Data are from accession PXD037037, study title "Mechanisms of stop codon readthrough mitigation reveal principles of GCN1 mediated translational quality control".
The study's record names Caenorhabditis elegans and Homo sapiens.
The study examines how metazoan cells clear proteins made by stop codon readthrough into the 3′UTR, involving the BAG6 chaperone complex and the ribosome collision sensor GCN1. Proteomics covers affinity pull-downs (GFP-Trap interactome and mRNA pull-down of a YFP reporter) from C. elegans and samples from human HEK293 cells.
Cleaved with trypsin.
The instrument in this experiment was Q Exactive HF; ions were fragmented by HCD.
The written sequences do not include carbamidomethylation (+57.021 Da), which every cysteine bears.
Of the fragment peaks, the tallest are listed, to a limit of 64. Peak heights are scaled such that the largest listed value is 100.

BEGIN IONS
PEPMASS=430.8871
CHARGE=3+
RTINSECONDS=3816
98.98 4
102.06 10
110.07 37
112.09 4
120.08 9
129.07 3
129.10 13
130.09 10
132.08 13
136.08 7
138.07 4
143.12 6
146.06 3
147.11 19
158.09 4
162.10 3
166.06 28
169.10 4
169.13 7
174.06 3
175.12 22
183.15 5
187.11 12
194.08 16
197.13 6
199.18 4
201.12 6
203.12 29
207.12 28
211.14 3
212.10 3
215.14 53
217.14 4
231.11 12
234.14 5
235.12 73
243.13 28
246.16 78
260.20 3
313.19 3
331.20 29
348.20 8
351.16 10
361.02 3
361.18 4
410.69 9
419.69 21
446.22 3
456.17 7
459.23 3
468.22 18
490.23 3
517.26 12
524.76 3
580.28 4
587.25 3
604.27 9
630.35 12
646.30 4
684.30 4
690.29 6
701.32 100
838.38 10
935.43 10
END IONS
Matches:
1. IELPHPNEDAR (0.99)
PTMs: none
Calculated monoisotopic mass: 1289.6364 Da
Bond coverage: 9 of 10
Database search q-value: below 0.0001
From protein: 26S protease regulatory subunit 6A (rpt-5, O76371)
Residues: 343-353
Order not shown by the fragments: I1-E2
Fragment annotation:
175.12 → y1
246.16 → y2
361.18 → y3
490.23 → y4
604.27 → y5
701.32 → y6
351.16 → y6++
838.38 → y7
419.69 → y7++
935.43 → y8
468.22 → y8++
524.76 → y9++
243.13 → b2
158.09 → y1-NH3
587.25 → y5-NH3
684.30 → y6-NH3
410.69 → y7-H2O++
580.28 → y10-H2O++
215.14 → a2
183.15 → LP-CO internal
207.12 → PH-CO internal
211.14 → LP internal
212.10 → PN internal
235.12 → PH internal
348.20 → LPH internal
456.17 → PNED internal
690.29 → PHPNED internal
102.06 → Imm-E
110.07 → Imm-H
112.09 → Imm-R-NH3